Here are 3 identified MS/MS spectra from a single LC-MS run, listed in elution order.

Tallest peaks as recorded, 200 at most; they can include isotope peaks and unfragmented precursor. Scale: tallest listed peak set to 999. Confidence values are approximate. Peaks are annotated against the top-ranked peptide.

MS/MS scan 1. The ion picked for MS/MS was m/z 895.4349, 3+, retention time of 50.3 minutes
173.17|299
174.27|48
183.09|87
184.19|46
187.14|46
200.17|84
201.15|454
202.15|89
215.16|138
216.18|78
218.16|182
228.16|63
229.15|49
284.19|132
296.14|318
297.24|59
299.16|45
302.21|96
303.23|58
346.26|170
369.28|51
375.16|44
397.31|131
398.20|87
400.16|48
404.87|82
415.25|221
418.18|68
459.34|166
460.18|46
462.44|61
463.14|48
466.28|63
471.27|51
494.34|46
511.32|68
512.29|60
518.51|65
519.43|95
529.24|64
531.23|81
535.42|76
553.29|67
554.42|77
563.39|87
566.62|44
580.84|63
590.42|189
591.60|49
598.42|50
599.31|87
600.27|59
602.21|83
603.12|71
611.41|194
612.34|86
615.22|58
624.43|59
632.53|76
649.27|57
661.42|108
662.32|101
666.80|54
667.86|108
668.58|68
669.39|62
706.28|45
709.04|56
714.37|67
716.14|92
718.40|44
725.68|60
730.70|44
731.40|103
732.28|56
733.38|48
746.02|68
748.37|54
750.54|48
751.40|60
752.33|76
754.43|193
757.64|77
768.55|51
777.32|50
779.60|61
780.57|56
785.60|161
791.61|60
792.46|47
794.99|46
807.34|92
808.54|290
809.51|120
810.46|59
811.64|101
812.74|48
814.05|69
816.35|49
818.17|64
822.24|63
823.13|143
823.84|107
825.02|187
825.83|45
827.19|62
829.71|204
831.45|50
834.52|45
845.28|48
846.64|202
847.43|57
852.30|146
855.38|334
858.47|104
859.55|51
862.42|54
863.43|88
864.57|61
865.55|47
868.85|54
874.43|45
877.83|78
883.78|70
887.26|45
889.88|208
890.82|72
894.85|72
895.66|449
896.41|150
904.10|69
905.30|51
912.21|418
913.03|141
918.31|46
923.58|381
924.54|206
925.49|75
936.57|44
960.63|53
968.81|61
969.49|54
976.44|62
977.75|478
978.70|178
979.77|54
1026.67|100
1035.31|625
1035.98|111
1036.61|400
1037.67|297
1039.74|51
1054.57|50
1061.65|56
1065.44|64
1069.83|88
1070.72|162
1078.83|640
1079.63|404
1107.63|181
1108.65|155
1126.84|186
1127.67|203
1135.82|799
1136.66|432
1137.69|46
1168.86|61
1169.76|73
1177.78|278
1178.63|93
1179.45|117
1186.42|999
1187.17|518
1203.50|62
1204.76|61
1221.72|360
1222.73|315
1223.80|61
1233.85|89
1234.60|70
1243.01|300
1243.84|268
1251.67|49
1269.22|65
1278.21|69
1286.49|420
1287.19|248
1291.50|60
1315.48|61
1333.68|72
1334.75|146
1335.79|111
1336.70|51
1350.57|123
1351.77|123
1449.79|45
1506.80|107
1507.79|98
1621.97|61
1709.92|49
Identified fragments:
y22 2+ 1186.42
y21 2+ 1135.82
y20 2+ 1078.83
y19 2+ 1035.31
y18 2+ 977.75
b2 201.15
y24 2+ 1286.49
y17 2+ 912.21
y9 1036.61
y8 923.58
y11 1221.72
y16 2+ 855.38
b3-H2O or y5 2+ 296.14
y11 M+1 1222.73
a2 173.17
y9 M+1 1037.67
y7 808.54
b4 415.25
y8 M+1 924.54
y11 2+ 611.41
y5 590.42
b16 2+ 825.02
y2 218.16
y10 1107.63
y3 346.26
y4 459.34
y10 M+1 1108.65
y12 1334.75
b4-H2O 397.31
b13 M+1 1351.77
b13 1350.57
y7 M+1 809.51
y12 M+1 1335.79
y6 661.42
y12 2+ 667.86
y14 1506.80
b7 731.40
y15 2+ 811.64
y14 M+1 1507.79
b2-H2O 183.09
b6-NH3 599.31
y2-H2O 200.17
y7 2+ 404.87
b5-H2O 511.32
b7-NH3 714.37
b9 976.44
b7 M+1 732.28
b8 862.42
y5 M+1 591.60
y4 M+1 460.18
y13 1449.79
Suggested sequence: ISLTNSDMNSDGDINALDFAMLKAK
Confidence: near certain
Mods: none
Molecular formula: C113H186N30O41S2
Backbone bonds with an ion: 23 of 24
Protein match: cellulase (Ccel_0740, B8I7W1)

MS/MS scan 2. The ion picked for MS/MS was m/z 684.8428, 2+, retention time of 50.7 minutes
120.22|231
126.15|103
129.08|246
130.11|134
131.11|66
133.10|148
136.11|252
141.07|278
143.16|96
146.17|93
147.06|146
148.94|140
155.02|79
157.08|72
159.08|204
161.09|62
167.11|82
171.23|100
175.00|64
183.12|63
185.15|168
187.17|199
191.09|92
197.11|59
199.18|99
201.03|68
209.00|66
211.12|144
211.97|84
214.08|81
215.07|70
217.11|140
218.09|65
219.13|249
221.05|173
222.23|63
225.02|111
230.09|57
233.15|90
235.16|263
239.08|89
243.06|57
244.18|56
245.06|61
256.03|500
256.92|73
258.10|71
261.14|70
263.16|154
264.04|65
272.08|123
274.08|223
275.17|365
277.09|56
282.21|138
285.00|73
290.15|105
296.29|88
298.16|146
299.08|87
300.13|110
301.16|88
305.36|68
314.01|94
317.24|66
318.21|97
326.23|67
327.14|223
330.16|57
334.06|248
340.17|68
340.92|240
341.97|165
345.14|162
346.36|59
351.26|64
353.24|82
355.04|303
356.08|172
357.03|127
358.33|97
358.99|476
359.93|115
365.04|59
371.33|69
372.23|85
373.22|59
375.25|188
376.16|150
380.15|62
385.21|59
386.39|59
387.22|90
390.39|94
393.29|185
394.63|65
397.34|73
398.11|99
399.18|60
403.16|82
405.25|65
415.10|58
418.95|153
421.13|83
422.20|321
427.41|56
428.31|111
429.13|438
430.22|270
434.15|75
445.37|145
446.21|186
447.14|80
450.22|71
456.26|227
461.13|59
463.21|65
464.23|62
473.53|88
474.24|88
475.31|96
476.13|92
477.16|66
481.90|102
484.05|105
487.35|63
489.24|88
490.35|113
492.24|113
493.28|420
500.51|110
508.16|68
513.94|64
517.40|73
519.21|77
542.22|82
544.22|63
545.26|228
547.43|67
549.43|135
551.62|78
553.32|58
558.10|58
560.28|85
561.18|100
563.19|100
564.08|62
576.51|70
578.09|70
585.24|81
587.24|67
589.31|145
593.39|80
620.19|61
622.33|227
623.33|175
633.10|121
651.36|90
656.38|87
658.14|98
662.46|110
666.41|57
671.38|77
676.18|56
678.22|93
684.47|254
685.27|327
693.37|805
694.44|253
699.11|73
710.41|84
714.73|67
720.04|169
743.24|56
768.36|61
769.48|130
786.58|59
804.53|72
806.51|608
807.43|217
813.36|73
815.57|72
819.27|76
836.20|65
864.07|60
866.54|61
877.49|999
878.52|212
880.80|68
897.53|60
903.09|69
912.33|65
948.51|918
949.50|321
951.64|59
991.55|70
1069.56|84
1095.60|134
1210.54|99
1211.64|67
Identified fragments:
y9 877.49
y10 948.51
y7 693.37
y8 806.51
b3-H2O 256.03
y5 493.28
y3 275.17
y4 422.20
y10 M+1 949.50
b2-H2O 141.07
y7 M+1 694.44
y1-H2O 129.08
immonium F 120.22
b6-H2O 545.26
y6 622.33
b3 274.08
y8 M+1 807.43
y9 M+1 878.52
b2 159.08
y1 147.06
y11 1095.60
b5 492.24
b6 563.19
y12 1210.54
b5-H2O 474.24
y13 2+ 656.38
b4 421.13
b4-H2O 403.16
y12 M+1 1211.64
y4-NH3 405.25
Suggested sequence: GTDFAALAEAFGAK
Confidence: near certain
Mods: none
Molecular formula: C62H93N15O20
Backbone bonds with an ion: 12 of 13
Protein match: Acetolactate synthase (Ccel_0303, B8I5B0)

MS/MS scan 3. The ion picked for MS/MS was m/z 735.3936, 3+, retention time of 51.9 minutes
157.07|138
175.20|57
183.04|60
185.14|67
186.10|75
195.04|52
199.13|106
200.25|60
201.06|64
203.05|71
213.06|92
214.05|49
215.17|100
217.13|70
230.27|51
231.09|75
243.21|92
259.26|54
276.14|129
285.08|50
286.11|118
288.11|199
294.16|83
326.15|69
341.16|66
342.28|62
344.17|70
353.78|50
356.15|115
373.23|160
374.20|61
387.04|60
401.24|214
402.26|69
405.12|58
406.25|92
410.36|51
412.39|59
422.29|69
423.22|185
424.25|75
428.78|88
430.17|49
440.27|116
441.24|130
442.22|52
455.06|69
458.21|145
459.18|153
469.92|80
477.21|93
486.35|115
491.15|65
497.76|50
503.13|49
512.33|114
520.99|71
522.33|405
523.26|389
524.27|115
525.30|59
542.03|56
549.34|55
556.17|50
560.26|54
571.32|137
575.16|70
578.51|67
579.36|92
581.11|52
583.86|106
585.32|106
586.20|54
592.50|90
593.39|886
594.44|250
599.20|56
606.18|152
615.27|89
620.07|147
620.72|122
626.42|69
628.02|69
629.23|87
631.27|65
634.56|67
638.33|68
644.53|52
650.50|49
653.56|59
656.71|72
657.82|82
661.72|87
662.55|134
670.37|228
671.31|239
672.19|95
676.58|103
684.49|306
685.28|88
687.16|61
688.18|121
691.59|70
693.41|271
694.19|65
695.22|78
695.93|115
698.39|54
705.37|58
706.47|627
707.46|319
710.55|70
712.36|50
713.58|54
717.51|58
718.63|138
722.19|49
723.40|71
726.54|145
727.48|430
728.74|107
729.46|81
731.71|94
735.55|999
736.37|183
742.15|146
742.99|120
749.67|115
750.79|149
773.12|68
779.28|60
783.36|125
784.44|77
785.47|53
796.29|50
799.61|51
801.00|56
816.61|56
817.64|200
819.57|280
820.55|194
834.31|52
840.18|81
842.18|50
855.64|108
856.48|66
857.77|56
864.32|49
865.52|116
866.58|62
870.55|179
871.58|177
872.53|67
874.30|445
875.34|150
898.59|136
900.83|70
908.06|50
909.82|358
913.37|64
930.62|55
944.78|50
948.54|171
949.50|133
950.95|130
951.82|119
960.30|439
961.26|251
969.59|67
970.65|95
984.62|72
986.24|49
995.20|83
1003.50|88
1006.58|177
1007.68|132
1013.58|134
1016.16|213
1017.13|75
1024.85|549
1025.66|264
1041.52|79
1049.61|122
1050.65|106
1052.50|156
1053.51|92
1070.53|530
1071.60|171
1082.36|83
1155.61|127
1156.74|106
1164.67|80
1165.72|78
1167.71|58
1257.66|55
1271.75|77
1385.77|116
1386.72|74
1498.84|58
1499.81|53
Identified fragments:
y5 593.39
y6 706.47
y18 2+ 1024.85
y15 2+ 874.30
y17 2+ 960.30
b7 727.48
y4 522.33
y16 2+ 909.82
y6 M+1 707.46
b13-H2O 2+ 684.49
y7 819.57
b13 2+ 693.41
y5 M+1 594.44
y14 2+ 817.64
y3 423.22
y8 948.54
b5 458.21
b2 or y1-H2O 157.07
b6 571.32
y2 276.14
b11 1155.61
y9 1049.61
b3 286.11
b13 1385.77
b5-H2O 440.27
b11 M+1 1156.74
y3-NH3 406.25
prec-H2O 3+ 729.46
y10 1164.67
b13 M+1 1386.72
b10 2+ 520.99
b11 2+ 578.51
b9 969.59
b14 1498.84
y1 175.20
y8-H2O 930.62
b14 M+1 1499.81
b16 2+ 842.18
Suggested sequence: GVETAIRQNADTELIAVFTR
Confidence: near certain
Mods: none
Molecular formula: C95H158N28O32
Backbone bonds with an ion: 17 of 19
Protein match: Meso-diaminopimelate D-dehydrogenase (Ccel_2533, B8I696)

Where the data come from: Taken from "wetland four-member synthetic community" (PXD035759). The digesting enzyme was trypsin. How were the spectra acquired? On LTQ Orbitrap Elite, using HCD. Low-resolution MS/MS; allow 0.5 m/z on fragment masses.